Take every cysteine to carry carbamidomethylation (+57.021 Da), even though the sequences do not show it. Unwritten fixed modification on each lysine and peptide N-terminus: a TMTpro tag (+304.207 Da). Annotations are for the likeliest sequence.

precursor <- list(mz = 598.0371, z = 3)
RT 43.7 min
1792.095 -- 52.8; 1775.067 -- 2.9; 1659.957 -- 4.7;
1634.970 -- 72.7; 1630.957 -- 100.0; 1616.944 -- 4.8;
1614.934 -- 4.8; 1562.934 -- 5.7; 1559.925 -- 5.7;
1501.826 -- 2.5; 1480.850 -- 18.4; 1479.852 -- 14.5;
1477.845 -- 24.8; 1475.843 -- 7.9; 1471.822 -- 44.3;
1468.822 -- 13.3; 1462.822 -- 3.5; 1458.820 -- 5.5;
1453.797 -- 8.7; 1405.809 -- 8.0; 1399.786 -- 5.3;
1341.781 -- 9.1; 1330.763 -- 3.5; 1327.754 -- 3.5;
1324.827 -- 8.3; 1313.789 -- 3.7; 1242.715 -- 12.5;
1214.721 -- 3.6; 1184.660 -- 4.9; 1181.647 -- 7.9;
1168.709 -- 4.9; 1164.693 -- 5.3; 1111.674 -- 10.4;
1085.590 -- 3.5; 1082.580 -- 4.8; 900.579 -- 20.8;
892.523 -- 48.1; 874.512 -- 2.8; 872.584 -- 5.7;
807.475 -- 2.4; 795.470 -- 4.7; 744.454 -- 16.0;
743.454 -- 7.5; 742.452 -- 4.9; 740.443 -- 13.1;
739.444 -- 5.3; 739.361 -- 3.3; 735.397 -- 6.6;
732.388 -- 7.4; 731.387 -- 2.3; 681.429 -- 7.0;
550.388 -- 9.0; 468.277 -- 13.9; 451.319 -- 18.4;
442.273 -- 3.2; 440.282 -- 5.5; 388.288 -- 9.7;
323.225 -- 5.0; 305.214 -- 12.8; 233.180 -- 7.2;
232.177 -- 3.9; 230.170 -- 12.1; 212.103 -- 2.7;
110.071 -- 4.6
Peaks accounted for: y_1 at 451.319, y_2 at 550.388, y_3 at 681.429, y_4 at 795.470, y_5 at 892.523, y_6 at 1324.827, b_1 at 468.277, b_2 at 900.579, b_4 at 1111.674, b_5 at 1242.715, b_6 at 1341.781, a_1 at 440.282, a_2 at 872.584, a_5 at 1214.721, a_6 at 1313.789, prec at 1792.095, whole tag at 305.214
Best hit: YKPNMVK (prob. 0.99)
Elemental formula: C64[13C]21H141N13[15N]6O19S; Calculated monoisotopic mass: 1791.0898 Da; Precursor error: -0.2 ppm; Bond coverage: 6 of 6

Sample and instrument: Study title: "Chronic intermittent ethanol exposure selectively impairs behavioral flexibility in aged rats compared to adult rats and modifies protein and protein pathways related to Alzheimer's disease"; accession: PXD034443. The sample was taken from Rattus norvegicus. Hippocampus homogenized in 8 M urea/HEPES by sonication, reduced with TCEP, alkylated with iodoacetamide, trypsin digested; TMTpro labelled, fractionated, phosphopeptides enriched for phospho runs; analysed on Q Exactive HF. Proteins were cut into peptides with trypsin. Data acquired on Q Exactive HF.